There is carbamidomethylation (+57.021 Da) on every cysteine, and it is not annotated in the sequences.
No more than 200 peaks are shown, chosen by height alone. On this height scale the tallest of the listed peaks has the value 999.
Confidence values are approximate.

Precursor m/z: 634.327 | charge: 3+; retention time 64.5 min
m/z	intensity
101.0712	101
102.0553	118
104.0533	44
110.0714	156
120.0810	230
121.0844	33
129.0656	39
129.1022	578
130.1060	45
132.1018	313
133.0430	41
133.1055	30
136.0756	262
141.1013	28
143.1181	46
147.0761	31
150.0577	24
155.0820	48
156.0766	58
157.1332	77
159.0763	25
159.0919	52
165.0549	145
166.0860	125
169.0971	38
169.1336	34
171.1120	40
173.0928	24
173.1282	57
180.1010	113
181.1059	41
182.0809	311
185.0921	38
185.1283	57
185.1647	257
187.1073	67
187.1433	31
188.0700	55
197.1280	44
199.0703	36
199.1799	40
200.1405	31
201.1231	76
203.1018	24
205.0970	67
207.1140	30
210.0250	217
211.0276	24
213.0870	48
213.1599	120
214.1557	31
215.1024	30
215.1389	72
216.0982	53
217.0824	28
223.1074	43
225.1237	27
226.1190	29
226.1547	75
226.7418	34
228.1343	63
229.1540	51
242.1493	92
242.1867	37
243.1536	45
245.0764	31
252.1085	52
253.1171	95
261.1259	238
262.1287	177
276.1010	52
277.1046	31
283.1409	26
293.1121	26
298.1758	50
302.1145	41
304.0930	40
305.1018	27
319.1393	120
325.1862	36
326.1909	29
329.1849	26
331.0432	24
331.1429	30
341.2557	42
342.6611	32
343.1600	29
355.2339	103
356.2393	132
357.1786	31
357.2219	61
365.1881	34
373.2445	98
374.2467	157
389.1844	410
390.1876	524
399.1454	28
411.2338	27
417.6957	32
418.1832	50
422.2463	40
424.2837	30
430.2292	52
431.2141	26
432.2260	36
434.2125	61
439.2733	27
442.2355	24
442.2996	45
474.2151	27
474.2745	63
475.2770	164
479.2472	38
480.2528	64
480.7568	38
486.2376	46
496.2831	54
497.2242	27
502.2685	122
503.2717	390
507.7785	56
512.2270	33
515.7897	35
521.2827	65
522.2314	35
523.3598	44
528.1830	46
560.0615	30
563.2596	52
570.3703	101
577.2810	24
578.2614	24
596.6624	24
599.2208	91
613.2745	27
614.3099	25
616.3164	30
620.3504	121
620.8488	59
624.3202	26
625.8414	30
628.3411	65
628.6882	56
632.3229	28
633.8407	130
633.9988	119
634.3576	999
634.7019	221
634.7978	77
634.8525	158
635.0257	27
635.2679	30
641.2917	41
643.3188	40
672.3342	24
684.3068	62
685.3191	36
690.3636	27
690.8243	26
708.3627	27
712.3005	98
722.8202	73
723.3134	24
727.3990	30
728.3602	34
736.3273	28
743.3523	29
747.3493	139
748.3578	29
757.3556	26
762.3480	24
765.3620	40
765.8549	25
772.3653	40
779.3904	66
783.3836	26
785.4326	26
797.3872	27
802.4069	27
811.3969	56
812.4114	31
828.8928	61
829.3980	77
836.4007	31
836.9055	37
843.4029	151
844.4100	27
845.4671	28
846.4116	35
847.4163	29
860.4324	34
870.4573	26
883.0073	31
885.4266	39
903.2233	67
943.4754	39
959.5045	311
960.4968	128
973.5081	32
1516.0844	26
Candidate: VIKTVSSEDVAEM(ox)HNIL
How sure: almost certain, 99%
Modifications: oxidation on M13
Calculated monoisotopic mass: 1899.9612 Da
Cleavages seen: 10 of 16
Organism: Homo sapiens
Neutral mass: 1899.959 Da
Annotation:
y1	132.1018
b9	959.5045
a2	185.1647
imm H	110.0714
y7	843.4029
b2	213.1599
imm E	102.0553
b15^2 13C	829.3980
b10-NH3^2	521.2827
b9^2	480.2528
b15^2	828.8928
y4	496.2831
b4	442.2996
imm M	104.0533
b5-H2O	523.3598
b3	341.2557
y6	772.3653
y5	643.3188
b16^2	885.4266
b9^2 13C	480.7568
y15-NH3^2 13C	836.9055
y15-NH3^2	836.4007
b4-H2O	424.2837
y1 13C	133.1055
y6-CH4SO	708.3627
y7 13C	844.4100

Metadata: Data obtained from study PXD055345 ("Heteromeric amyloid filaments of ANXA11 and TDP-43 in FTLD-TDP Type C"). Organism(s): Homo sapiens. Sample conditions: material: prefrontal cortex, sarkosyl-insoluble filament extract; clinical group: FTLD-TDP type C; extract: sarkosyl-insoluble, chymotrypsin digest; fraction: 2. Protease for the digest: chymotrypsin. Instrument: Q Exactive Plus; fragmentation: HCD.